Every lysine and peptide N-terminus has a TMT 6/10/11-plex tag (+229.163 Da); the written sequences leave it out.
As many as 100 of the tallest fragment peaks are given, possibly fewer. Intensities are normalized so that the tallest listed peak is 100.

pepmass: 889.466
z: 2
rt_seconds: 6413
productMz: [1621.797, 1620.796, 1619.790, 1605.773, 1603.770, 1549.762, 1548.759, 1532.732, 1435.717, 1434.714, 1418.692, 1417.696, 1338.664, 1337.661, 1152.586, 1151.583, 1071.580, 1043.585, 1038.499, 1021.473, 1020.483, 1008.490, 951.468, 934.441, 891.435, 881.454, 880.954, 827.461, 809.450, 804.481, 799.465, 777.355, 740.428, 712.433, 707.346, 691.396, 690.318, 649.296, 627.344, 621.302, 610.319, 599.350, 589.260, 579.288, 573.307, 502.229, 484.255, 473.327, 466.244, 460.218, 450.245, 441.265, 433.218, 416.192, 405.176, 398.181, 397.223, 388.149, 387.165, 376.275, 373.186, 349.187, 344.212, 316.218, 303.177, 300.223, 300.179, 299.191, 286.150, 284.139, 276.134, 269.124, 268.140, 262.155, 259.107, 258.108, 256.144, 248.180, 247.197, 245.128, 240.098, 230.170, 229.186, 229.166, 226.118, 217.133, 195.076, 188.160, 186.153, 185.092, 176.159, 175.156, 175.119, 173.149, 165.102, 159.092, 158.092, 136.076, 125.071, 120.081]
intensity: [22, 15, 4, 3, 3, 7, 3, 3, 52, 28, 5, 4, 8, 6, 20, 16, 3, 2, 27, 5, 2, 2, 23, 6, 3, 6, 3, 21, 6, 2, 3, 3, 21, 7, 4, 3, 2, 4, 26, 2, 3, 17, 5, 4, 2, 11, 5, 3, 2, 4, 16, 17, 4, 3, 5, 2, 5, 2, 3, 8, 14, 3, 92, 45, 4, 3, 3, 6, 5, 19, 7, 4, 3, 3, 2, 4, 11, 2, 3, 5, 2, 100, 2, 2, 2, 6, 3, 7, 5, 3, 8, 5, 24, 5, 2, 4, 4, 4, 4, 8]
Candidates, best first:
1. NPWLSPFQEFQR (prob. 0.99)
Elemental formula: C81[13C]4H121N20[15N]O21; Theoretical neutral mass: 1776.9150 Da; Intensity explained: 75%; Organism: Drosophila melanogaster; Precursor neutral mass: 1776.917 Da
Fragment matches: y1 175.119, y2 303.177, y3 450.245, y4 579.288, y5 707.346, y7 951.468, y8 1038.499, y9 1151.583, y10 1337.661, y11 1434.714, b1 344.212, b2 441.265, b3 627.344, b4 740.428, b5 827.461, b7 1071.580, y1-17 158.092, y2-17 286.150, y3-17 433.218, y5-17 690.318, y7-17 934.441, y8-18 1020.483, y8-17 1021.473, y11-17 1417.696, b3-17 610.319, b5-18 809.450, a1 316.218, a3 599.350, a4 712.433, a5 799.465, a7 1043.585, prec-17^2+ 880.954, int. SP 185.092, int. PF-28 217.133, int. QE-18 240.098, int. PF 245.128, int. PW-28 256.144, int. QE 258.108, int. FQ 276.134, int. PW 284.139, int. PFQ 373.186, int. FQE-18 387.165, int. PWL 397.223, int. FQE 405.176, int. SPFQ 460.218, int. PWLS 484.255, int. PFQE 502.229, int. PFQEF 649.296, int. PFQEFQ 777.355, immonium F 120.081, immonium W 159.092, cleaved tag 230.170, prec-17^2+ 13C 881.454, y9 13C 1152.586, y10 13C 1338.664, y11-17 13C 1418.692

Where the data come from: Organism(s): Drosophila melanogaster. Conditions of this sample: run type: fraction series; strain: w1118; material: thorax (skeletal muscle), male; mixed conditions: age 1 week and 8 weeks; fraction: 9. For digestion, trypsin was used. The instrument was Orbitrap Fusion, and the fragmentation method was HCD.